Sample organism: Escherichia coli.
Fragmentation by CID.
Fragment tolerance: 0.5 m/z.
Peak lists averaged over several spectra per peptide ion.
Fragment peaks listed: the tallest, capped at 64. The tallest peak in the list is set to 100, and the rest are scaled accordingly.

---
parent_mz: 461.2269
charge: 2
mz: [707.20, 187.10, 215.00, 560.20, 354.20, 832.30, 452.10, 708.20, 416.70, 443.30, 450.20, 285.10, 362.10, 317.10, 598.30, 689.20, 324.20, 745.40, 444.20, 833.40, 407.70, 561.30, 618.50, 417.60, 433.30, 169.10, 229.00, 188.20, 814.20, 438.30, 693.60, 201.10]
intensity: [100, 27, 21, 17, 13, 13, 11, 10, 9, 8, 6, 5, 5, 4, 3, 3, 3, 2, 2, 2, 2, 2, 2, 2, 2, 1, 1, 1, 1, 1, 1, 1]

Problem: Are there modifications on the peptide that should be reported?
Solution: No, there is none to report.

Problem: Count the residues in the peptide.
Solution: A total of 8 residues.

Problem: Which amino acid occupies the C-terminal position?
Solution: Alanine, symbol A.

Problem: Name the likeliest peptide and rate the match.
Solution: DVFVHFSA
Probability: 0.99

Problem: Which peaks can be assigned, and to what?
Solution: y6+ at 707.20; a2+ at 187.10; b2+ at 215.00; y5+ at 560.20; y6++ at 354.20; b7+ at 832.30; parent-H2O++ at 452.10; y6+ isotope at 708.20; b7++ at 416.70; b4-H2O+ or y4-H2O+ at 443.30; b3+ at 362.10; b5+ at 598.30; y6-H2O+ at 689.20; y3+ at 324.20; b6+ at 745.40; b7+ isotope at 833.40; y5+ isotope at 561.30

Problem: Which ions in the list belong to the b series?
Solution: b2, b3, b5, b6 and b7.

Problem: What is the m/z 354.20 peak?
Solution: m/z 354.20 is due to y6++, that is, the last 6 residues (FVHFSA), charge 2+.

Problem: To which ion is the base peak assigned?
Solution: m/z 707.20 is assigned as y6+, that is, the last 6 residues (FVHFSA), charge 1+.